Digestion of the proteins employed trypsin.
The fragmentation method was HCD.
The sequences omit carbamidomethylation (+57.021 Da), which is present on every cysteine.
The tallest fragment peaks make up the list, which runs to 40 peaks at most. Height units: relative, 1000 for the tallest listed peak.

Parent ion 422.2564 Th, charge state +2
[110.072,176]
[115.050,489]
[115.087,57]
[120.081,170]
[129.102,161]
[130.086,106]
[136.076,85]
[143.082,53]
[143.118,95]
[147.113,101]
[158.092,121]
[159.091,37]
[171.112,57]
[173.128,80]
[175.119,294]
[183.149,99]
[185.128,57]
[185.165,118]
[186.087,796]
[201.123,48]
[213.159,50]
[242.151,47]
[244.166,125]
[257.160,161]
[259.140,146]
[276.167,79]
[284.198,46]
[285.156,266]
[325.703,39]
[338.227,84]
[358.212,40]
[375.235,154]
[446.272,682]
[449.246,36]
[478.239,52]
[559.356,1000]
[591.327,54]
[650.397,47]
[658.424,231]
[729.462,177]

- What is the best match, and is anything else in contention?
  [+43.0058]-AAVIAVTR
Estimated confidence: very strong, 99%

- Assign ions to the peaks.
  559.356 -> y5, 186.087 -> b2, 446.272 -> y4, 115.050 -> b1, 175.119 -> y1, 285.156 -> b3, 658.424 -> y6, 729.462 -> y7, 257.160 -> a3, 375.235 -> y3, 259.140 -> y2-NH3, 158.092 -> a2, 185.165 -> internal VI-CO, 143.118 -> internal AV-CO, 173.128 -> internal VT-CO, 276.167 -> y2, 185.128 -> internal IA, 171.112 -> internal AV, 213.159 -> internal VI, 201.123 -> internal VT, 284.198 -> internal AVI, 358.212 -> y3-NH3

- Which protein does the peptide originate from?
  Pyruvate kinase PKLR (PKLR, P30613), residues 491 to 498.